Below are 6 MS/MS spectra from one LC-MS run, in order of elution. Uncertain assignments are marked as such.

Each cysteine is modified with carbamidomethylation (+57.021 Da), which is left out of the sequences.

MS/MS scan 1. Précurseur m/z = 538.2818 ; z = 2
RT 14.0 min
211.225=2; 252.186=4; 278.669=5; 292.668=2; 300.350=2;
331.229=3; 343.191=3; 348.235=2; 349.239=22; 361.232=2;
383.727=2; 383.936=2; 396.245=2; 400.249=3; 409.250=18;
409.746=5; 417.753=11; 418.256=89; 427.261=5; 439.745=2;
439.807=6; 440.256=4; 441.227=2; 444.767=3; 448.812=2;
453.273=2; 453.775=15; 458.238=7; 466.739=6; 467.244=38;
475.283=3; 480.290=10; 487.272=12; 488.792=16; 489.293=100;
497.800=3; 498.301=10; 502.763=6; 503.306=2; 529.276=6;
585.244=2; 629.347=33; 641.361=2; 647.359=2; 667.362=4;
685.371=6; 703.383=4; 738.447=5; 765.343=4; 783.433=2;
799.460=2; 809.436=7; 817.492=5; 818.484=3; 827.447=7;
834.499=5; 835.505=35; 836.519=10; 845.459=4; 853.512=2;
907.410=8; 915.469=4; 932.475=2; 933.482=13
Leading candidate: AAPTR(+6)GS(ph)PTK(+4) (confidence 0.85) / AAPT(ph)R(+6)GSPTK(+4) (confidence 0.10)
Same sequence; the site is what is uncertain.
Bond coverage: 5 of 9 | Protein's organism: Homo sapiens | Measured neutral mass: 1074.549 Da
Fragment assignments, assuming the first: 252.186 -> y2 | 331.229 -> y3-H2O | 349.239 -> y3 | 361.232 -> internal PTR(+6) | 453.775 -> y9-H3PO4²⁺ | 458.238 -> y8-H2O²⁺ | 467.244 -> y8²⁺ | 475.283 -> y5-H3PO4 | 489.293 -> precursor-H3PO4²⁺ | 502.763 -> y9²⁺ | 503.306 -> b5 | 529.276 -> precursor-H2O²⁺ | 629.347 -> b7-H3PO4 | 738.447 -> y7-H3PO4 | 827.447 -> b9-H3PO4 | 835.505 -> y8-H3PO4 | 907.410 -> b9-H2O | 915.469 -> y8-H2O | 933.482 -> y8

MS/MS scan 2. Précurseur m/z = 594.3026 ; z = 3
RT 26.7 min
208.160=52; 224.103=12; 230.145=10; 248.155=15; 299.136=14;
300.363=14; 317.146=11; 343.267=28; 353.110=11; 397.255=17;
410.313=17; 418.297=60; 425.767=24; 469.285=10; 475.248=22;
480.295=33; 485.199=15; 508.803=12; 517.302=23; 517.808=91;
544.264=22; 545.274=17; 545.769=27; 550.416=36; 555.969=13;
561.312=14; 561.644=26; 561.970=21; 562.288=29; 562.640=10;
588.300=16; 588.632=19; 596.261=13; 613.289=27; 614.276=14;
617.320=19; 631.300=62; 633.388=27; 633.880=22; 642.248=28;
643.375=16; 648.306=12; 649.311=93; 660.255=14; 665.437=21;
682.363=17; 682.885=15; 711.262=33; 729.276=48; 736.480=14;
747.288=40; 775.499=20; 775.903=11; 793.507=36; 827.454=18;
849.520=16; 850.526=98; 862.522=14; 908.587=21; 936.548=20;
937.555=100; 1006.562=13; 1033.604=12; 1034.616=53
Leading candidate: K(+4)S(ph)DSASSPSGGADK(+4)PLK(+4)G (confidence 0.50) / K(+4)SDS(ph)ASSPSGGADK(+4)PLK(+4)G (confidence 0.40)
Same sequence; the site is what is uncertain.
Protein's organism: Homo sapiens | Measured neutral mass: 1779.886 Da
Fragment assignments, assuming the first: 208.160 -> y2 | 248.155 -> internal DK(+4) | 299.136 -> internal PSGG | 343.267 -> internal K(+4)PL | 397.255 -> y8²⁺ | 418.297 -> y4 | 425.767 -> y9²⁺ | 469.285 -> y10²⁺ | 475.248 -> b5-H3PO4 | 485.199 -> internal PSGGAD | 508.803 -> y11-H2O²⁺ | 517.808 -> y11²⁺ | 550.416 -> y5 | 561.644 -> precursor-H3PO4³⁺ | 588.300 -> precursor-H2O³⁺ | 588.632 -> precursor-NH3³⁺ | 642.248 -> b6-H2O | 649.311 -> b7-H3PO4 | 660.255 -> b6 | 665.437 -> y6 | 729.276 -> b7-H2O | 736.480 -> y7 | 747.288 -> b7 | 775.499 -> y8-H2O | 775.903 -> y17-H3PO4²⁺ | 793.507 -> y8 | 850.526 -> y9 | 937.555 -> y10 | 1034.616 -> y11

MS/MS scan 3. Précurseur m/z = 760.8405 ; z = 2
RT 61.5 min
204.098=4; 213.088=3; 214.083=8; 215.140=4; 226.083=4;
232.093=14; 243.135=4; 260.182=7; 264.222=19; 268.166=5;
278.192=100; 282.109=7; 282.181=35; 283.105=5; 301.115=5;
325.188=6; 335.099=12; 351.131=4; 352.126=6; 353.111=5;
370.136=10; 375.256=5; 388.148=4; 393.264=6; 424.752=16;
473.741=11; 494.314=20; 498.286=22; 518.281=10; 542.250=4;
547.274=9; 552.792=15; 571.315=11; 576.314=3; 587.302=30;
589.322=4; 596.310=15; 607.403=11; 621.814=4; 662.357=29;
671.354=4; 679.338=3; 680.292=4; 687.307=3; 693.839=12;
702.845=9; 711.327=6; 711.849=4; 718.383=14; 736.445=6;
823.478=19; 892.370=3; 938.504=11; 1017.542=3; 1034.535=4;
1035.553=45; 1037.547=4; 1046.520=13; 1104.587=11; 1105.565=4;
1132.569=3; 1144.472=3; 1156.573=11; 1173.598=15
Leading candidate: SGSSS(ph)PDSEITELK(+4) (confidence 0.98)
Bond coverage: 9 of 13 | Protein's organism: Homo sapiens | Measured neutral mass: 1519.666 Da
Fragment assignments: 204.098 -> a3 | 214.083 -> b3-H2O | 232.093 -> b3 | 264.222 -> y2 | 301.115 -> b4-H2O | 375.256 -> y3-H2O | 388.148 -> b5-H3PO4 | 393.264 -> y3 | 494.314 -> y4 | 518.281 -> y9²⁺ | 542.250 -> internal PDSEI | 552.792 -> y10-H3PO4²⁺ | 596.310 -> y11-H3PO4²⁺ | 607.403 -> y5 | 680.292 -> y12-NH3²⁺ | 711.849 -> precursor-H3PO4²⁺ | 736.445 -> y6 | 823.478 -> y7 | 938.504 -> y8 | 1017.542 -> y9-H2O | 1035.553 -> y9 | 1104.587 -> y10-H3PO4

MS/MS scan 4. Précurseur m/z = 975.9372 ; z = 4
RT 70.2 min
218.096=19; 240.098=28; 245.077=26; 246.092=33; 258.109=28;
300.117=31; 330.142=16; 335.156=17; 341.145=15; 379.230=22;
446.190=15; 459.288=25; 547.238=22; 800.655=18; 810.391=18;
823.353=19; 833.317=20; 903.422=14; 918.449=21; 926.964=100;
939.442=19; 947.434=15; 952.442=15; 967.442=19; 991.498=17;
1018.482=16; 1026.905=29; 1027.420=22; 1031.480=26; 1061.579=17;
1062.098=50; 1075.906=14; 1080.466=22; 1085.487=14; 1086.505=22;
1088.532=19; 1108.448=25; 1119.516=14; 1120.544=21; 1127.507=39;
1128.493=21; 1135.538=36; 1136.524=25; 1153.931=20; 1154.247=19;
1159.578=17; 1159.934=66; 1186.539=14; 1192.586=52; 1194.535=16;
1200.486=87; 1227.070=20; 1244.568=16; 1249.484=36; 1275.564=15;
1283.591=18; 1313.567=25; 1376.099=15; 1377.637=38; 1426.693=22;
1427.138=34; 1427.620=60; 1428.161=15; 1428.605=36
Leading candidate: STEQTTTNSVTSLNS(ph)PHSGLHTINGEGMEESQSPMK(+4) (confidence 0.75) / STEQTTTNSVTS(ph)LNSPHSGLHTINGEGMEESQSPMK(+4) (confidence 0.05)
Same sequence; the site is what is uncertain.
Measured neutral mass: 3899.720 Da
Fragment assignments, assuming the first: 300.117 -> b3-H2O | 379.230 -> y3 | 446.190 -> b4 | 547.238 -> b5 | 810.391 -> y7 | 939.442 -> y8 | 1018.482 -> y19²⁺ | 1031.480 -> b10-H2O | 1127.507 -> y10 | 1135.538 -> y21²⁺ | 1227.070 -> y23-H3PO4²⁺ | 1283.591 -> y24-H3PO4²⁺ | 1313.567 -> y12 | 1376.099 -> y25²⁺ | 1377.637 -> y26-H3PO4²⁺ | 1427.620 -> y13

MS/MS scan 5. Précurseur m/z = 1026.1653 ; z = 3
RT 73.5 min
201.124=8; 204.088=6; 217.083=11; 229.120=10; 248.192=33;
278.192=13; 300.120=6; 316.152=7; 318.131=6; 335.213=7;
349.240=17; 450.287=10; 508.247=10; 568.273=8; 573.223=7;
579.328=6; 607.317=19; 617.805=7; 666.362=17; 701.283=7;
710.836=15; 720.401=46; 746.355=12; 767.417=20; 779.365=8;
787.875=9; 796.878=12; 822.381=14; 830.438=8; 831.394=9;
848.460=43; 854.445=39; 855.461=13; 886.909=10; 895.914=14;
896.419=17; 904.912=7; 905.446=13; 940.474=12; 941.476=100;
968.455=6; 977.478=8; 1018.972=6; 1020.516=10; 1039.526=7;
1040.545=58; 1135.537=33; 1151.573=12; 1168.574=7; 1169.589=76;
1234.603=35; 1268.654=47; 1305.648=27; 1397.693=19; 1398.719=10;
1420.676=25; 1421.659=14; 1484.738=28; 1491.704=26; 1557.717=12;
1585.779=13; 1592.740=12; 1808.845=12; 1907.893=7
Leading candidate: ER(+6)TDVIQGDDVADATSEVEVSSTSETTPK(+4) (confidence 0.99)
Bond coverage: 23 of 28 | Protein's organism: Homo sapiens | Measured neutral mass: 3075.474 Da
Fragment assignments: 201.124 -> internal EV-CO | 217.083 -> internal TD | 229.120 -> internal EV | 248.192 -> y2 | 300.120 -> internal TSE-H2O | 316.152 -> internal TDV | 318.131 -> internal TSE | 349.240 -> y3 | 450.287 -> y4 | 508.247 -> b4 | 568.273 -> b10²⁺ | 579.328 -> y5 | 607.317 -> b5 | 617.805 -> b11²⁺ | 666.362 -> y6 | 710.836 -> b13²⁺ | 720.401 -> b6 | 746.355 -> b14²⁺ | 767.417 -> y7 | 787.875 -> b15-H2O²⁺ | 796.878 -> b15²⁺ | 830.438 -> b7-H2O | 831.394 -> b16-H2O²⁺ | 848.460 -> b7 | 854.445 -> y8 | 895.914 -> b17-H2O²⁺ | 896.419 -> b17-NH3²⁺ | 904.912 -> b17²⁺ | 941.476 -> y9 | 1018.972 -> b19²⁺ | 1020.516 -> b9 | 1040.545 -> y10 | 1135.537 -> b10 | 1151.573 -> y11-H2O | 1169.589 -> y11 | 1234.603 -> b11 | 1268.654 -> y12 | 1305.648 -> b12 | 1397.693 -> y13 | 1420.676 -> b13 | 1484.738 -> y14 | 1491.704 -> b14 | 1585.779 -> y15 | 1592.740 -> b15 | 1808.845 -> b17 | 1907.893 -> b18

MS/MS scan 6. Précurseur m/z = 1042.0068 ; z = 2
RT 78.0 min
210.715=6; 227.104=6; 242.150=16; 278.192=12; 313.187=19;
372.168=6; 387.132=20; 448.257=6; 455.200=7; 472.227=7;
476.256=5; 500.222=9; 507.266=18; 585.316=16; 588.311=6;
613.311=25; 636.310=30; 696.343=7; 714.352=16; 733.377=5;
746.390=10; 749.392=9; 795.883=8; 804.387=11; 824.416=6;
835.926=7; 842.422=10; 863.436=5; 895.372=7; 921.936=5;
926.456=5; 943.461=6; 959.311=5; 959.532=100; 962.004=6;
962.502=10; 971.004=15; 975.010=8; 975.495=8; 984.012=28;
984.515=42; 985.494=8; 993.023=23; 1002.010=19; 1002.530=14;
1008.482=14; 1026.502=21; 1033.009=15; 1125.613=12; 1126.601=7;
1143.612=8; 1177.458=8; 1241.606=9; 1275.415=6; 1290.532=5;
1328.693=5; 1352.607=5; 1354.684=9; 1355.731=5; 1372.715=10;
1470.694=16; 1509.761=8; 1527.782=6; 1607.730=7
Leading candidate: LQAYHTQTT(ph)PLIEYYR(+6) (confidence 0.98)
Bond coverage: 11 of 15 | Protein's organism: Homo sapiens | Measured neutral mass: 2081.999 Da
Fragment assignments: 242.150 -> b2 | 313.187 -> b3 | 372.168 -> internal AYH | 448.257 -> a4 | 472.227 -> b8²⁺ | 476.256 -> b4 | 500.222 -> internal QAYH | 507.266 -> y3 | 585.316 -> a5 | 613.311 -> b5 | 636.310 -> y4 | 696.343 -> b6-H2O | 714.352 -> b6 | 749.392 -> y5 | 795.883 -> y12-NH3²⁺ | 804.387 -> y12²⁺ | 824.416 -> b7-H2O | 842.422 -> b7 | 943.461 -> b8 | 959.532 -> y7 | 993.023 -> precursor-H3PO4²⁺ | 1026.502 -> b9-H3PO4 | 1033.009 -> precursor-H2O²⁺ | 1143.612 -> y9-H3PO4 | 1241.606 -> y9 | 1352.607 -> y10-NH3 | 1372.715 -> y11-H3PO4 | 1470.694 -> y11 | 1509.761 -> y12-H3PO4 | 1607.730 -> y12

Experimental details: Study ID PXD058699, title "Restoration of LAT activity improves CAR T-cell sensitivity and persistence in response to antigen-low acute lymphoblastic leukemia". Sample source (organism): Homo sapiens. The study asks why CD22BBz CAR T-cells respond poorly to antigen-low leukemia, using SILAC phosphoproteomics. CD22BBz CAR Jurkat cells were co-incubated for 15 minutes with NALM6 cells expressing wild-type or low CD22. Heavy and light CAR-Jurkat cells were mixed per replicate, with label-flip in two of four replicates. Sample conditions: strain: Jurkat (CD22BBz CAR clone) co-incubated with NALM6; material: cells; time: 15 min co-incubation; extract: phosphopeptides (TiO2 and Fe-NTA enrichment); fraction: high pH fraction 11. The protease here was trypsin. MS instrument: Q Exactive HF-X | fragmentation: HCD.